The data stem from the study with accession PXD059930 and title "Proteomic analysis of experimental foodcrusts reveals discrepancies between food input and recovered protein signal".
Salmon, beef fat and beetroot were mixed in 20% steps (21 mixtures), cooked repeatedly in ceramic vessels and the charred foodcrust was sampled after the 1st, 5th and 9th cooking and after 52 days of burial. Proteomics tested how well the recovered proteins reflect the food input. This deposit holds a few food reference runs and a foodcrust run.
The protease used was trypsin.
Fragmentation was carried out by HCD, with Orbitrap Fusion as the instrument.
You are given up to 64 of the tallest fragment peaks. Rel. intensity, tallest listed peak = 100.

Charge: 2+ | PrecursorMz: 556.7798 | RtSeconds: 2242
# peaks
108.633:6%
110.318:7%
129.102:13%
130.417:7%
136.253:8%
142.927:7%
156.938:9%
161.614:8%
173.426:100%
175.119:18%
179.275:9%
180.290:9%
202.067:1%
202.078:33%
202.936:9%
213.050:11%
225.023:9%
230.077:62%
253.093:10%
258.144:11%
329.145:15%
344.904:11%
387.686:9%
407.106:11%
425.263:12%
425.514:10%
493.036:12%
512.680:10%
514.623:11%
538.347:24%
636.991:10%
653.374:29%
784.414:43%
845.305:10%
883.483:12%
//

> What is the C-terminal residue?
Arginine, written R.

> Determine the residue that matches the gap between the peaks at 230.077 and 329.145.
The spacing comes out at 99.068. That corresponds to valine (V), residue mass 99.068.

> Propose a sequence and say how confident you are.
DNVMDILHR
Probability: 99%

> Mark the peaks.
175.119 = y1; 425.263 = y3; 538.347 = y4; 653.374 = y5; 784.414 = y6; 883.483 = y7; 230.077 = b2; 329.145 = b3; 213.050 = b2-NH3